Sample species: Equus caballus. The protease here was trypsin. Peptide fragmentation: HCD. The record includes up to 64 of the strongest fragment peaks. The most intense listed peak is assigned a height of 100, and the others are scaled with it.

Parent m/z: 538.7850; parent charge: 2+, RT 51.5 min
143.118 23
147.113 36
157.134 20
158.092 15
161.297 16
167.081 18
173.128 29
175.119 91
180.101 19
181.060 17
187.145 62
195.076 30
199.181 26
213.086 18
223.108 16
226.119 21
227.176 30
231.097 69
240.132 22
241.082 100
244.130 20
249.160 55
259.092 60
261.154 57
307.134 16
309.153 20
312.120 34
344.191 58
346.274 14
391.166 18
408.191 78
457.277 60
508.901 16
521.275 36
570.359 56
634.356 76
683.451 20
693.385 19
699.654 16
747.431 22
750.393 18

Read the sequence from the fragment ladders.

The precursor, m/z 538.7850 with charge state 2+, has neutral mass 1075.555 Da.

y ladder, starting at 19.018 for water plus a proton, read from the C-terminus:
y1 147.113: +128.095 = K
y2 261.154: +114.041 = N
y3 408.191: +147.037 = M(+15.99)
y4 521.275: +113.084 = L/I
y5 634.356: +113.081 = L/I
y6 747.431: +113.075 = L/I
What is left from the last y ion to MH+: 329.13 = a gap of unknown composition

These singly charged ions give only part of the sequence: [329.13]LLLM[+15.9949]NK. Each L may be isoleucine.

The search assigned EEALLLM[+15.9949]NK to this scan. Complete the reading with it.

329.13: EEA, 329.122 by calculation
Its calculated mass is 1075.558 Da, and the precursor gives 1075.555.

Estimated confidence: high
Fragment matches: 241.082 [b2-H2O], 408.191 [y3], 634.356 [y5], 231.097 [a2], 259.092 [b2], 457.277 [y4-CH4SO], 344.191 [y3-CH4SO], 261.154 [y2], 570.359 [y5-CH4SO], 521.275 [y4], 147.113 [y1], 312.120 [b3-H2O], 227.176 [internal LL], 199.181 [internal LL-CO], 747.431 [y6], 244.130 [y2-NH3], 391.166 [y3-NH3]